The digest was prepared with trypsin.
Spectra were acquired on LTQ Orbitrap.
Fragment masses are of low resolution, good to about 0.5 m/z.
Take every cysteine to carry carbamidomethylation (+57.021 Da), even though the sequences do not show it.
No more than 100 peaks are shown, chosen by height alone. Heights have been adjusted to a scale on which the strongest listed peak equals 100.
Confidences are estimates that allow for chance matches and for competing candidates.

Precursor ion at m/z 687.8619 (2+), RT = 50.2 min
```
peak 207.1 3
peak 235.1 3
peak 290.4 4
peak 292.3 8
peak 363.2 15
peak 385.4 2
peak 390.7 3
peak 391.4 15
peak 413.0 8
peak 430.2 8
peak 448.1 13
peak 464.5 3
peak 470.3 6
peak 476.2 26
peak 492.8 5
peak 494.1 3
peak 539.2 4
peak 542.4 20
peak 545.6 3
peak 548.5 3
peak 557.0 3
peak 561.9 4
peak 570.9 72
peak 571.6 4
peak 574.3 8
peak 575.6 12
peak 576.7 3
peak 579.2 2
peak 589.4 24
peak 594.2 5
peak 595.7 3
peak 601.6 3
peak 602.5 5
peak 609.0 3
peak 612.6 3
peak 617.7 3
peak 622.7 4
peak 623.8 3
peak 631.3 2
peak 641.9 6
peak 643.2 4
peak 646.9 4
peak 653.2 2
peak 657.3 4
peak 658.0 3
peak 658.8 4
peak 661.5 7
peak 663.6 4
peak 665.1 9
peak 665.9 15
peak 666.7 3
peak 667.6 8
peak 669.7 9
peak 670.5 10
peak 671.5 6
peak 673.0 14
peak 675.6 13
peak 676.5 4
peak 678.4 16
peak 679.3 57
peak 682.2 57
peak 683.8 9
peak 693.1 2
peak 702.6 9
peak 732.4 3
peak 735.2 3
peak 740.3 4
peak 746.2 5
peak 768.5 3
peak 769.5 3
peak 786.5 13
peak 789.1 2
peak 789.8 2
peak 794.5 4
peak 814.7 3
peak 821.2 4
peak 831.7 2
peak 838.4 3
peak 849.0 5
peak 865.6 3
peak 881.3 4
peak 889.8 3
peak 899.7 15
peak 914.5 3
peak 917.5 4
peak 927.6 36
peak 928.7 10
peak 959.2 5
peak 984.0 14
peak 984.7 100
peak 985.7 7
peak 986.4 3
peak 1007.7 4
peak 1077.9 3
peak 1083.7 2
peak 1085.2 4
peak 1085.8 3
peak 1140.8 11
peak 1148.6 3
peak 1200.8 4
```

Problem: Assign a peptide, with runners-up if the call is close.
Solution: {"SFGVGPQLIWDR": "99%"}

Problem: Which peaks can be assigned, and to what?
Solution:
m/z 207.1: a2
m/z 235.1: b2
m/z 290.4: y2
m/z 292.3: b3
m/z 363.2: a4
m/z 391.4: b4
m/z 430.2: b5-H2O
m/z 448.1: b5
m/z 476.2: y3
m/z 542.4: y9^2
m/z 570.9: y10^2
m/z 589.4: y4
m/z 679.3: parent-H2O^2
m/z 702.6: y5
m/z 768.5: b8-H2O
m/z 769.5: b8-NH3
m/z 786.5: b8
m/z 899.7: b9
m/z 927.6: y7
m/z 928.7: y7+i
m/z 984.7: y8
m/z 985.7: y8+i
m/z 1083.7: y9
m/z 1140.8: y10
m/z 1200.8: b11